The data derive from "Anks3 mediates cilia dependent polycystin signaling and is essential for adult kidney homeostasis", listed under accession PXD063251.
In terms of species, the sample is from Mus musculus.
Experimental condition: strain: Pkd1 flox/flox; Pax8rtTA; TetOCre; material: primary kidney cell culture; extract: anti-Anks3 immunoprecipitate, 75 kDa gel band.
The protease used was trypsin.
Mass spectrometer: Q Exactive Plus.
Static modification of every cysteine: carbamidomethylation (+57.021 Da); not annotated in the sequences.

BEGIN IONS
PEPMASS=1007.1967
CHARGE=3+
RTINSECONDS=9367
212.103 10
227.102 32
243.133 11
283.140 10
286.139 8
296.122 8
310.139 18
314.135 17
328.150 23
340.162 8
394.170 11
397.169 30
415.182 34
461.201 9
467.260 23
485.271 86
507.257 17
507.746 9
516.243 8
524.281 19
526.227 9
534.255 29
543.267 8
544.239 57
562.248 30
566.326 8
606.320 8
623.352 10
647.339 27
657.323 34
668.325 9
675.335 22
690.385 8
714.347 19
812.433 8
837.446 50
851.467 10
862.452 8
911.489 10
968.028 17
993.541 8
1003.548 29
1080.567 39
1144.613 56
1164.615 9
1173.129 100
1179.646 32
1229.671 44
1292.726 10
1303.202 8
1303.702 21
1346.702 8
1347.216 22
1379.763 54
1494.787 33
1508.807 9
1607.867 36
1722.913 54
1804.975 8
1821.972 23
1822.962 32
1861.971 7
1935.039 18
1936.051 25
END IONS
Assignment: TPESFLGPNAALVDLDSLVSRPGPTPPGSK, firm, 99%
Modified residues: none | Formula: C134H215N35O44 | Precursor error: +0.7 ppm | Explained intensity: 83% | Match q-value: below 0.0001 | Species: Mus musculus | Measured neutral mass: 3018.568 Da
Ions assigned: {"int(PN)": 212.10, "int(PE)": 227.10, "int(PNA)": 283.14, "int(PES-H2O)": 296.12, "b3-H2O+": 310.14, "int(PES)": 314.14, "b3+": 328.15, "int(GPNA)": 340.16, "b4-H2O+": 397.17, "b4+": 415.18, "int(PESF)": 461.20, "y5-H2O+": 467.26, "y5+": 485.27, "a5+": 534.26, "b5-H2O+": 544.24, "b5+": 562.25, "int(PNAALV)": 566.33, "a6+": 647.34, "b6-H2O+": 657.32, "b6+": 675.34, "y14++": 690.39, "b7-H2O+": 714.35, "y9+": 837.45, "y18++": 911.49, "y19++": 968.03, "y10+": 993.54, "y20++": 1003.55, "y23++": 1144.61, "y24-NH3++": 1164.62, "y24++": 1173.13, "y12+": 1179.65, "y25++": 1229.67, "y13+": 1292.73, "y26++": 1303.20, "y26++ 13C": 1303.70, "y14+": 1379.76, "y15+": 1494.79, "y16+": 1607.87, "y17+": 1722.91, "y18+": 1821.97, "y18+ 13C": 1822.96, "y19+": 1935.04, "y19+ 13C": 1936.05}